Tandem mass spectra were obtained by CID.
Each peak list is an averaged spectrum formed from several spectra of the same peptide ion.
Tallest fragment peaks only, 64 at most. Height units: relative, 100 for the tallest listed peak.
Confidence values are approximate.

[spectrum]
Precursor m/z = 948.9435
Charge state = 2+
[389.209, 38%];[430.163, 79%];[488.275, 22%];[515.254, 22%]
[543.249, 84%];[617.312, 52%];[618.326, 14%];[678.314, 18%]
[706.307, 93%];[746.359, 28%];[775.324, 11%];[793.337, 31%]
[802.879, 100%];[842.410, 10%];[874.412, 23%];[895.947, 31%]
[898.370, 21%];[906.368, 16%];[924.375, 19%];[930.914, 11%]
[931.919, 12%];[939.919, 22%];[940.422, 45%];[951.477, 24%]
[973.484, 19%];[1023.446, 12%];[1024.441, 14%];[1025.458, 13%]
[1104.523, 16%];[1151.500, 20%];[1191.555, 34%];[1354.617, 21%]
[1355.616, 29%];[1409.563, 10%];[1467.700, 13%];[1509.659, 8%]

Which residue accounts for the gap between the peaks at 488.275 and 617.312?
A gap of 129.037 fits glutamate (E), residue mass 129.043.

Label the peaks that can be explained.
389.209	y3
430.163	b3
488.275	y4
515.254	a4
543.249	b4
617.312	y5
618.326	y5 M+1
678.314	a5
706.307	b5
746.359	y6
775.324	b6-18
793.337	b6
802.879	y13^2
874.412	y7
906.368	b7-18
924.375	b7
939.919	parent-18^2
940.422	parent-17^2
973.484	y8
1023.446	b8
1024.441	b8 M+1
1025.458	b8 M+2
1104.523	y9
1151.500	b9
1191.555	y10
1354.617	y11
1355.616	y11 M+1
1409.563	b11
1467.700	y12

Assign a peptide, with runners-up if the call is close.
YEHLYSMVQEEVQNK
Assignment confidence: 0.99

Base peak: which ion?
m/z 802.879 is assigned as y13^2, that is, the last 13 residues (HLYSMVQEEVQNK), charge 2+.

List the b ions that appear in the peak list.
b3, b4, b5, b6, b7, b8, b9 and b11.

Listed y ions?
y3, y4, y5, y6, y7, y8, y9, y10, y11, y12 and y13.

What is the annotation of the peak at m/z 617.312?
The peak at m/z 617.312 is y5: the last 5 residues (EVQNK), charge 1+.